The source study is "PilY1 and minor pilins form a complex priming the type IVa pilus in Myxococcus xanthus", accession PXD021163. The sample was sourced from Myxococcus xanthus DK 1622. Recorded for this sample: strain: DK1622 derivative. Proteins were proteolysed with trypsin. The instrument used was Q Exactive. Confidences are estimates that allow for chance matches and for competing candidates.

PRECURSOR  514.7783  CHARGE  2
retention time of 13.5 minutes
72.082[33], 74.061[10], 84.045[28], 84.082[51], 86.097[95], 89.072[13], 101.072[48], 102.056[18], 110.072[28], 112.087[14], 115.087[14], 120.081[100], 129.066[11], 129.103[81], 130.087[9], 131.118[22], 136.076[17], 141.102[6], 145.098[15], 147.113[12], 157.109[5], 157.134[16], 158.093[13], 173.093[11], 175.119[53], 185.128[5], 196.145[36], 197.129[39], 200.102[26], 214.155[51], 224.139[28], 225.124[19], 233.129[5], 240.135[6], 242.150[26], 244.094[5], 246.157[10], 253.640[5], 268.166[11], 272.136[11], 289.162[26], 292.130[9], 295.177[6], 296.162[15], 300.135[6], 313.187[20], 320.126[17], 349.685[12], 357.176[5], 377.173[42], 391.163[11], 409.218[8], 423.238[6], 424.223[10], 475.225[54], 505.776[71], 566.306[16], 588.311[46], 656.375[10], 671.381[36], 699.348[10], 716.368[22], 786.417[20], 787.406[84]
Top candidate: QLAQIGENR [confident, 99%]
Molecular formula: C42H73N15O15; Bonds covered: 6 of 8; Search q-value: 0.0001; Species: Myxococcus xanthus; Measured neutral mass: 1027.542 Da; Stretches of unproven order: Q1-L2, G6-E7
Assigned peaks:
- Imm-E-H2O, 84.045
- Imm-L/I, 86.097
- a1, 101.072
- Imm-E, 102.056
- Imm-R-NH3, 112.087
- y1-H2O, 157.109
- internal-LA-CO, 157.134
- y1-NH3, 158.093
- y1, 175.119
- internal-LA, 185.128
- internal-AQ, 200.102
- a2, 214.155
- b2-H2O, 224.139
- b2-NH3, 225.124
- b2, 242.150
- internal-EN, 244.094
- y2-NH3, 272.136
- y2, 289.162
- b3-H2O, 295.177
- b3-NH3, 296.162
- b3, 313.187
- y6-H2O++, 349.685
- b4-H2O, 423.238
- b4-NH3, 424.223
- y4, 475.225
- precursor-H2O++, 505.776
- y5, 588.311
- y6-NH3, 699.348
- y6, 716.368
- y7, 787.406